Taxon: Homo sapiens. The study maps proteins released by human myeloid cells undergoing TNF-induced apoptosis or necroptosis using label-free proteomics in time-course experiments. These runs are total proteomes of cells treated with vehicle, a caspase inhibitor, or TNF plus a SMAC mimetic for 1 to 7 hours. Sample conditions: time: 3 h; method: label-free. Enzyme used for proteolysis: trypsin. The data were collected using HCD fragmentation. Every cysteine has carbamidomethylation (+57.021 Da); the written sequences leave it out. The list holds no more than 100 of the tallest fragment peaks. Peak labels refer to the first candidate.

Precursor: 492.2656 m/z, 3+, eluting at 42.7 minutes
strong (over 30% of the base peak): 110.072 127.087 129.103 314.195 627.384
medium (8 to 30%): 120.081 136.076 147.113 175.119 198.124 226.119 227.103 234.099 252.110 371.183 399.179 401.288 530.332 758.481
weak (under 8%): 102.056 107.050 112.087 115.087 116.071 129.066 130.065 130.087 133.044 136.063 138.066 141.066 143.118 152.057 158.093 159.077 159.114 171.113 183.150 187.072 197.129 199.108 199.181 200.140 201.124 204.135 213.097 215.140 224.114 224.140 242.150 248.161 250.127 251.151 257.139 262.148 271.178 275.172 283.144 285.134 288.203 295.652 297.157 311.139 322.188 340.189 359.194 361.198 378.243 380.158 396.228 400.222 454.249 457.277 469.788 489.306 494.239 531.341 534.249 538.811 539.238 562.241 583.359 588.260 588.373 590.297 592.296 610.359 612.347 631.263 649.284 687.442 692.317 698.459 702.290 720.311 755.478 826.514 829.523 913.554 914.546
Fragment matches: {"y1": 175.119, "y2": 288.203, "y3": 401.288, "y4": 530.332, "y5": 627.384, "y5²⁺": 314.195, "y6": 755.478, "y6²⁺": 378.243, "y7": 826.514, "y8": 913.554, "y8²⁺": 457.277, "y9²⁺": 538.811, "y10²⁺": 612.347, "y11³⁺": 454.249, "b3": 252.110, "b4": 399.179, "b5": 562.241, "b7": 720.311, "y1-NH3": 158.093, "y2-NH3": 271.178, "y5-NH3": 610.359, "b3-H2O": 234.099, "b6-H2O": 631.263, "a3": 224.114, "a4": 371.183, "a5": 534.249, "a7": 692.317, "SA-H2O internal": 141.066, "SA internal": 159.077, "PE-CO internal": 199.108, "AK internal": 200.140, "PE internal": 227.103, "HF-CO internal": 257.139, "FY-CO internal": 283.144, "HF internal": 285.134, "FY internal": 311.139, "PEI internal": 340.189, "imm. E": 102.056, "imm. H": 110.072, "imm. R-NH3": 112.087, "imm. F": 120.081, "imm. Y": 136.076}
Leading candidate: GGHFYSAKPEILR
P(correct): 0.99
PTMs: none
Molecular formula: C68H103N19O18
Calculated monoisotopic mass: 1473.7728 Da
Precursor error: +1.4 ppm
Bond coverage: 11 of 12
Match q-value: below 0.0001
Protein match: DNA mismatch repair protein Msh6 (MSH6, P52701)
Position in protein: 162-174
Organism: Homo sapiens
Order not fixed by the main ion series: none